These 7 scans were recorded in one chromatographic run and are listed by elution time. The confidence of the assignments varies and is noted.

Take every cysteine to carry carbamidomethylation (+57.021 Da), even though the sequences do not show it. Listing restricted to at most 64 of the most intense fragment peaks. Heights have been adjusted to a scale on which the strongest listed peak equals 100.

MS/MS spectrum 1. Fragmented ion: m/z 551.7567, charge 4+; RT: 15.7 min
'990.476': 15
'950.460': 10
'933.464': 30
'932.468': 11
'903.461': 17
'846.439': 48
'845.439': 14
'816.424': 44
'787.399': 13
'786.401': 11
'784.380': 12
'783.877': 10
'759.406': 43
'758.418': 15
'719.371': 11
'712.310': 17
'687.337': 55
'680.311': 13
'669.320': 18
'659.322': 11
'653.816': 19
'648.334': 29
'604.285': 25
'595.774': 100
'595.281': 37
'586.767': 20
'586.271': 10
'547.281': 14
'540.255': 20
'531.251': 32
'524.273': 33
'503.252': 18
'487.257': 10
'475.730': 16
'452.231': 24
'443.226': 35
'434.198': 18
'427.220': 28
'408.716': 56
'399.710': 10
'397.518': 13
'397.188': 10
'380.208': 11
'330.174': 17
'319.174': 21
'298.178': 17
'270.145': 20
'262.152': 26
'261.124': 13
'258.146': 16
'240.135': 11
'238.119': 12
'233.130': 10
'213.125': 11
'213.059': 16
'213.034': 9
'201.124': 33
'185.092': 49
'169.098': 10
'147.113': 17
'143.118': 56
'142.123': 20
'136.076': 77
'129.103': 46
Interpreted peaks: no ion series assigned
Peptide matches: unassigned

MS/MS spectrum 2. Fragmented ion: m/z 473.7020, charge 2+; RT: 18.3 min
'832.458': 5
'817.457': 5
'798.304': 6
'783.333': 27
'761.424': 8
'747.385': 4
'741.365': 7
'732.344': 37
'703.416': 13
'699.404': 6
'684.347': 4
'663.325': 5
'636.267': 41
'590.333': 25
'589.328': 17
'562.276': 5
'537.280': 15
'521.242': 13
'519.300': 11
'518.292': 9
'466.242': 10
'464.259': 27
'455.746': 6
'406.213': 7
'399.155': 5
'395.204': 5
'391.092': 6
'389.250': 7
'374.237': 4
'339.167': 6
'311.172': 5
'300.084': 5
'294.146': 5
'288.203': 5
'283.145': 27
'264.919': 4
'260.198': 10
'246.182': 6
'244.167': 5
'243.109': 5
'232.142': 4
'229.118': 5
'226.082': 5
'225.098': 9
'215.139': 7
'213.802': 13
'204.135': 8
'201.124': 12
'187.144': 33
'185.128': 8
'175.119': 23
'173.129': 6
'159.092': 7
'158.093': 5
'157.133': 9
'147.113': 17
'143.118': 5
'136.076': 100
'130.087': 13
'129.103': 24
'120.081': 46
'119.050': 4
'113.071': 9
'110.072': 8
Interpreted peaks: F immonium 120.081, y1-18 129.103, y1-17 130.087, Y immonium 136.076, y1 147.113, y2 246.182, a2 283.145, DDC internal 391.092, y3 406.213, y4 521.242, y5 636.267, y6 783.333
Peptide matches:
1) YFDDCVK (firm)
Mods: only the fixed ones
Protein: IgGFc-binding protein (si:dkey-65b12.6, A0A8M6YYG1)
Protein's organism: Danio rerio

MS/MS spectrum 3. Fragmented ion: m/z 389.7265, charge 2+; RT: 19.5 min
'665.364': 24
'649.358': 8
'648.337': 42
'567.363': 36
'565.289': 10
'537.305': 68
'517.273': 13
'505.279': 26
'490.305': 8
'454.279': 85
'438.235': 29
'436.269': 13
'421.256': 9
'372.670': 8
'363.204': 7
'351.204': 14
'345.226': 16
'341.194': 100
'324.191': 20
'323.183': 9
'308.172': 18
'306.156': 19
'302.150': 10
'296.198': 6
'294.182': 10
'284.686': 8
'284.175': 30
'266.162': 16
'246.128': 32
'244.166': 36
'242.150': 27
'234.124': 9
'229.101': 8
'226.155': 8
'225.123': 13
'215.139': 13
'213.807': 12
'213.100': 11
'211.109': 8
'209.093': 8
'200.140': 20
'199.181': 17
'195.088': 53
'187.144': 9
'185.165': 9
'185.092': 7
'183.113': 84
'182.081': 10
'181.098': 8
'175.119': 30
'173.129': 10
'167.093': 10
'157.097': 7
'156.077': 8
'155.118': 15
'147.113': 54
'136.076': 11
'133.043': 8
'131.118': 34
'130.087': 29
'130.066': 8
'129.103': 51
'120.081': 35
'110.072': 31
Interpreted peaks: F immonium 120.081, y1-18 129.103, y1-17 130.087, y1 147.113, y4-17(2+) 211.109, b2-17 225.123, b2 242.150, y2 294.182, b3-17 324.191, y3 351.204, y4 438.235, y5 537.305, y6-17 648.337, y6 665.364
Peptide matches:
1) LQVSGFK (good)
Mods: none

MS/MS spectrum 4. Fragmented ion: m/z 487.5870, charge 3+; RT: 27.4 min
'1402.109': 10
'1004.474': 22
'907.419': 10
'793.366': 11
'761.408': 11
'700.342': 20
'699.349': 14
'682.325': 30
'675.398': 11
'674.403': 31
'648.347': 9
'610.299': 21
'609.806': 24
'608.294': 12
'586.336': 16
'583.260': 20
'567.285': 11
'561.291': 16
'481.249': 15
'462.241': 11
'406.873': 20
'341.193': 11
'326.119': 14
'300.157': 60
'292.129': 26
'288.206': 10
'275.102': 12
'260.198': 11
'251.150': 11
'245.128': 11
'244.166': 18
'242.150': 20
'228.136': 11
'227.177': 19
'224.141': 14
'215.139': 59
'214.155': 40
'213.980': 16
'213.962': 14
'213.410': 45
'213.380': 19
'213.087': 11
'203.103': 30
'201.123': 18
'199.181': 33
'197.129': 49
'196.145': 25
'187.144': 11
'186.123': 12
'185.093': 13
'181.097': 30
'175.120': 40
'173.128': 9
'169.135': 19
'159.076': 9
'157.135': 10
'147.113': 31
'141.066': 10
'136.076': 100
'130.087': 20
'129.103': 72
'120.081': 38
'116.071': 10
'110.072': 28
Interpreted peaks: no ion series assigned
Peptide matches: not identified

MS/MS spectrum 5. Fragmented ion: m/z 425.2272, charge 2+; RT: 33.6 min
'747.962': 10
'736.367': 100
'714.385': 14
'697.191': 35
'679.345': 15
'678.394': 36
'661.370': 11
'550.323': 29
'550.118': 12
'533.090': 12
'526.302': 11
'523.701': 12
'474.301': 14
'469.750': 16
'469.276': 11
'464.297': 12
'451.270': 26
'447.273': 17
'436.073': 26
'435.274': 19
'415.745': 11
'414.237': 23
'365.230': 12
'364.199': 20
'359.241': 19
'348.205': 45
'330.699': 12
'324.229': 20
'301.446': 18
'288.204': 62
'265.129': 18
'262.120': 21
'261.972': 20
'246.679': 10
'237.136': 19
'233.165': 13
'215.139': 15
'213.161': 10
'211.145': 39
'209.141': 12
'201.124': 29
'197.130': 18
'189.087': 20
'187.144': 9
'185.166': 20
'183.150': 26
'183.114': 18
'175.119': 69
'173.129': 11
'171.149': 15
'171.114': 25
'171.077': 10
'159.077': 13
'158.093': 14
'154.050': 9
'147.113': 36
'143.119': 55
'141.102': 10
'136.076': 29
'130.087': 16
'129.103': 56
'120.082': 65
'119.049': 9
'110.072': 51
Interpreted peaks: F immonium 120.082, a2 143.119, y1-17 158.093, b2 171.114, y1 175.119, y2 288.204, y3 435.274, y5 679.345, y6 736.367
Peptide matches:
1) IGEDFIR (fair)

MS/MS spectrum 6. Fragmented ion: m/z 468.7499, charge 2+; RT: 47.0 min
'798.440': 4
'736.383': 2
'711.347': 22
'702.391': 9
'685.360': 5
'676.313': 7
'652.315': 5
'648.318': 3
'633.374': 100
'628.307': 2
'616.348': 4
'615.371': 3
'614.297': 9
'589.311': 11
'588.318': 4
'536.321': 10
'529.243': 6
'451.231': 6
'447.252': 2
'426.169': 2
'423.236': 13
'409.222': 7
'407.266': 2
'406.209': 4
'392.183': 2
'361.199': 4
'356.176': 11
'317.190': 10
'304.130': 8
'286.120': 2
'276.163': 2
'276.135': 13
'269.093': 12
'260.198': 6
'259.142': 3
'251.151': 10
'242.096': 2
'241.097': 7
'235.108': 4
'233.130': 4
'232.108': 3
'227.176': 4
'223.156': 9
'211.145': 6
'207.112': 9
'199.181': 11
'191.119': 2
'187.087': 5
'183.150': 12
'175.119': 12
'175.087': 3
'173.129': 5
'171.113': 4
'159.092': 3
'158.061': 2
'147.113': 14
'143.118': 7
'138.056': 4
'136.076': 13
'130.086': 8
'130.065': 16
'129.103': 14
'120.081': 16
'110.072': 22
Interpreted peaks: Y immonium 136.076, W immonium 159.092, y1 175.119, a2 207.112, b2 235.108, y2 361.199, y4 589.311, y5-17 685.360, y5 702.391
Peptide matches:
1) AYIVEWR (fair)

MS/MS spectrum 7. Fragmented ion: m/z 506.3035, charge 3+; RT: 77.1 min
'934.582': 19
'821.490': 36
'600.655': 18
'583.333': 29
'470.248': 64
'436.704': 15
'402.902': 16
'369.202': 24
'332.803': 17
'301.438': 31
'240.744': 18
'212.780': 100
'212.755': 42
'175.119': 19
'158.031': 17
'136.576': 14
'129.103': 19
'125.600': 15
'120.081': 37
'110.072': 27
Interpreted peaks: H immonium 110.072, y1 175.119, y3 369.202, y4 470.248, y5 583.333, b8 821.490, b9 934.582
Peptide matches:
1) SSLVHLLALLTGHR (good)
Mods: none
Protein: Midasin (mdn1, A0A8M1RP38)
Protein's organism: Danio rerio

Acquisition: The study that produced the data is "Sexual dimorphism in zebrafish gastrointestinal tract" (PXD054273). Taxonomy: Danio rerio. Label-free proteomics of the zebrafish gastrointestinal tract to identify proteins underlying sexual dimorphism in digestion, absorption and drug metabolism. GI tract homogenized in 1% SDS with sonication; proteins run ~2 cm into 12% SDS-PAGE, in-gel reduction, alkylation and trypsin digestion; peptides extracted with formic acid/acetonitrile; label-free LC-MS/MS on Q Exactive HF. Experimental condition: material: gastrointestinal tract. Proteolytic enzyme: trypsin. Tandem mass spectra were obtained on Q Exactive HF by means of HCD fragmentation.